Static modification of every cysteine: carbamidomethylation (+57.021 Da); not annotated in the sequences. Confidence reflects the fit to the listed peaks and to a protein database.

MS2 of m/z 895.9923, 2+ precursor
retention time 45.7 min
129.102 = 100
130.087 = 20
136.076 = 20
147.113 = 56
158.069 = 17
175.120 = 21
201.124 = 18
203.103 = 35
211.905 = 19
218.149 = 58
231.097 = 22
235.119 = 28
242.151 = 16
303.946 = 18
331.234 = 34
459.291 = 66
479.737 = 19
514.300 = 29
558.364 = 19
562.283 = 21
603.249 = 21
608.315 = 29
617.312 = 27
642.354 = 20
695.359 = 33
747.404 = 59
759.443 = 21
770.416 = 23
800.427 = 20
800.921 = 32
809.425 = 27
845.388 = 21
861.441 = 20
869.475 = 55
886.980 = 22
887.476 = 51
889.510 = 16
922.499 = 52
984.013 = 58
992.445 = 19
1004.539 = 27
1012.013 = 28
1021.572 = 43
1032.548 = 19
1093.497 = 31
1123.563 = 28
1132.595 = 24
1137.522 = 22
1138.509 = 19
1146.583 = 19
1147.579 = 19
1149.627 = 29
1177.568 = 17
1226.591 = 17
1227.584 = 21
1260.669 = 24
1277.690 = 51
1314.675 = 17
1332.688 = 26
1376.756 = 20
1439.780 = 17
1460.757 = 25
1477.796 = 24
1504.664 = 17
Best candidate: KGQTVQQVYNSVGALAK, 99%
Mods: none
Formula: C78H131N23O25
Cleavages seen: 14 of 16
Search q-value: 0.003
Measured neutral mass: 1789.970 Da
Marked peaks:
- 129.102: y1-18
- 459.291: y5
- 218.149: y2
- 147.113: y1
- 869.475: b8
- 922.499: y9
- 1277.690: y12
- 887.476: precursor-17^2+
- 1021.572: y10
- 331.234: y3
- 695.359: b13^2+
- 514.300: b5
- 1149.627: y11
- 608.315: b11-18^2+
- 1004.539: y10-17
- 617.312: b11^2+
- 1332.688: b12
- 1460.757: b14
- 1260.669: y12-17
- 1132.595: y11-17
- 1477.796: y14
- 770.416: b7
- 886.980: precursor-18^2+
- 759.443: y8
- 130.087: y1-17
- 642.354: b6
- 136.076: immonium Y
- 1376.756: y13
- 1032.548: b9
- 1147.579: b10 isotope
- 1146.583: b10
- 558.364: y6
- 201.124: y2-17
- 1314.675: b12-18
- 242.151: internal GAL

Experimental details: Sample from Mus musculus. The study examines brain proteome changes in a creatine transporter (Slc6a8) knockout mouse model of creatine transporter deficiency and the effect of intranasal dodecyl creatine ester treatment. Label-free proteomics was done on cortex, hippocampus, cerebellum, brain stem and muscle from wild-type, vehicle-treated knockout and treated knockout mice (8 per group). This run set holds vehicle-treated knockout and wild-type mice. Peptides were produced with trypsin as the protease. The instrument was Q Exactive HF, and the fragmentation method was HCD.